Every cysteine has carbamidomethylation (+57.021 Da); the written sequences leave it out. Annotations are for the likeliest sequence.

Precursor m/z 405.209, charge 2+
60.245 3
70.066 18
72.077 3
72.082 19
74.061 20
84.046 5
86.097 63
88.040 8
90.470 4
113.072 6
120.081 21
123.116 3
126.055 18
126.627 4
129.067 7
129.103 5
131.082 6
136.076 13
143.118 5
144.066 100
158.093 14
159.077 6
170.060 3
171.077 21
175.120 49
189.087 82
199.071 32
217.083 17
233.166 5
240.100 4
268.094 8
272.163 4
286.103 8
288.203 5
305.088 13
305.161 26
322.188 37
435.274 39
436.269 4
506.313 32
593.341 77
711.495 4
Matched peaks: 74.061 (immonium T), 86.097 (immonium L/I), 88.040 (a1), 120.081 (immonium F), 131.082 (SA-CO internal), 158.093 (y1-NH3), 159.077 (SA internal), 175.120 (y1), 189.087 (a2), 199.071 (b2-H2O), 217.083 (b2), 272.163 (SAL internal), 286.103 (b3-H2O), 305.161 (y2-NH3), 322.188 (y2), 435.274 (y3), 506.313 (y4), 593.341 (y5)
Assignment: DTSALFR 0.90
Elemental formula: C35H56N10O12 | Theoretical neutral mass: 808.4079 Da | Matched intensity: 66% | Bond coverage: 5 of 6 | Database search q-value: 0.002 | Protein: Deoxyhypusine hydroxylase (LIA1, A0A8S9A426) | Location: 222-228 | Taxon: Sordaria macrospora | Neutral mass: 808.403 Da

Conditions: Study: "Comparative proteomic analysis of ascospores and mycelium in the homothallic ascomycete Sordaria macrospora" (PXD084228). In terms of species, the sample is from Sordaria macrospora. Mycelium (liquid SWG, 4 days) or ascospores (solid SWG, 9-12 days) ground in liquid nitrogen, lysed; 12% SDS-PAGE lanes cut into 6 slices, in-gel digestion, C18 STAGE tips; nanoLC C18 on Q Exactive HF, data-dependent top-10 HCD. Conditions of this sample: genotype: wild type; medium: SWG medium. Digestion was done with trypsin. Which instrument and fragmentation? Q Exactive HF and HCD.